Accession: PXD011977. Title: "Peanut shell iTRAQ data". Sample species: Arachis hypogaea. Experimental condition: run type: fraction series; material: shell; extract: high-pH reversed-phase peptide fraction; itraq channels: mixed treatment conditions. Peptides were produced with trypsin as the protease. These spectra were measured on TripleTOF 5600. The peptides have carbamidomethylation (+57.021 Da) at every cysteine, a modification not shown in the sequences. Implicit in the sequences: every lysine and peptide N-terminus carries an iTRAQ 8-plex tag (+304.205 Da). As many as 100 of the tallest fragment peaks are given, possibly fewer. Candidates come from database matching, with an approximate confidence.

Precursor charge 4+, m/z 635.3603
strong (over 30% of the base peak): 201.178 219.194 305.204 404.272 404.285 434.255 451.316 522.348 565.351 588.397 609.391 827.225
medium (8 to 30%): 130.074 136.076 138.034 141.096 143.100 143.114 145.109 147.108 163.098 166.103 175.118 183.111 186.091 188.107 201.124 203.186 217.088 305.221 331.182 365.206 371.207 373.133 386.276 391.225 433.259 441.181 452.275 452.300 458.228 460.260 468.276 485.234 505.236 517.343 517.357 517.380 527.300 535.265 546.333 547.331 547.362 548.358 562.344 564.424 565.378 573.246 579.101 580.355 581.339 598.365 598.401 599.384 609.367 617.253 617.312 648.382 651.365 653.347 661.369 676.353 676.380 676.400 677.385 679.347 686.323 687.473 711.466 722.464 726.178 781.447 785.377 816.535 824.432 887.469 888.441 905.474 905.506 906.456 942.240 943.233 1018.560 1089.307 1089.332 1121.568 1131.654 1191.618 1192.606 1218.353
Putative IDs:
1. ELETQLISLQEDLISAK | 0.99
Formula: C98[13C]14H192N26[15N]2O37
Calculated monoisotopic mass: 2537.4414 Da
Mass error: -11.5 ppm
Intensity explained: 19%
Bonds covered: 10 of 16
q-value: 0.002
From protein: Uncharacterized protein (Ahy_A06g028755, A0A445CRR2)
Organism: Arachis hypogaea
Observed mass: 2537.412 Da
Fragment assignments: 451.316 -> y1+, 522.348 -> y2+, 609.391 -> y3+, 722.464 -> y4+, 434.255 -> b1+, 547.331 -> b2+, 676.380 -> b3+, 905.474 -> b5+, 1018.560 -> b6+, 1131.654 -> b7+, 887.469 -> b5-H2O+, 888.441 -> b5-NH3+, 648.382 -> a3+